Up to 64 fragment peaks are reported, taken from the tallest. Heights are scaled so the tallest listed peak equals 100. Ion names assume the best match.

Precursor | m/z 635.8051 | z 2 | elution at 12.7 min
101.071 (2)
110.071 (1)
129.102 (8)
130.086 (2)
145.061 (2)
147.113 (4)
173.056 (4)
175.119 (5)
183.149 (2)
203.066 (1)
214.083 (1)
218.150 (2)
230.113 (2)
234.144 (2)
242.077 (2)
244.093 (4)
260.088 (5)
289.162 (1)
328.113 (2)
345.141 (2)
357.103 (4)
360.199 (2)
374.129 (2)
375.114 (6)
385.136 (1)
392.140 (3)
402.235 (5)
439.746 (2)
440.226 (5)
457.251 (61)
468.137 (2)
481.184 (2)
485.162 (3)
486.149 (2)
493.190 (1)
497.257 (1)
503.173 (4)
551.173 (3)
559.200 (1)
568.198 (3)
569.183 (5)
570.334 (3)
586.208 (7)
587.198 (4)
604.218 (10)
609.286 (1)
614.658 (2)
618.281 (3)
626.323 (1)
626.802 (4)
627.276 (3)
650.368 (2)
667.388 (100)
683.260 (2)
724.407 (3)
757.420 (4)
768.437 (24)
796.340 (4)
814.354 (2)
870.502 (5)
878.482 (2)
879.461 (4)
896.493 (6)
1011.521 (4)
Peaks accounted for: 175.119 is y1 | 289.162 is y2 | 360.199 is y3 | 457.251 is y4 | 570.334 is y5 | 667.388 is y6 | 768.437 is y7 | 896.493 is y8 | 1011.521 is y9 | 173.056 is b2 | 260.088 is b3 | 375.114 is b4 | 503.173 is b5 | 604.218 is b6 | 814.354 is b8 | 440.226 is y4-NH3 | 650.368 is y6-NH3 | 878.482 is y8-H2O | 879.461 is y8-NH3 | 439.746 is y8-H2O²⁺ | 497.257 is y9-H2O²⁺ | 242.077 is b3-H2O | 357.103 is b4-H2O | 485.162 is b5-H2O | 486.149 is b5-NH3 | 586.208 is b6-H2O | 587.198 is b6-NH3 | 683.260 is b7-H2O | 796.340 is b8-H2O | 145.061 is a2 | 626.802 is prec-H2O²⁺ | 203.066 is int SD | 230.113 is int QT | 244.093 is int DQ | 345.141 is int DQT | 101.071 is immonium Q
Match: DGSDQTPIPANR
Certainty: 99%
Error: +0.6 ppm | Backbone bonds with an ion: 10 of 11 | Residues the ladder does not order: D1-G2

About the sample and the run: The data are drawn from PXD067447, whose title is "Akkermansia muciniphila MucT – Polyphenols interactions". Derived from Akkermansia muciniphila ATCC BAA-835. Experimental condition: strain: MucT (ATCC BAA-835); material: cells; medium: basal medium; treatment: vehicle control; time: 21 h. For digestion, trypsin was used. Run on Orbitrap Exploris 480, fragmented with HCD.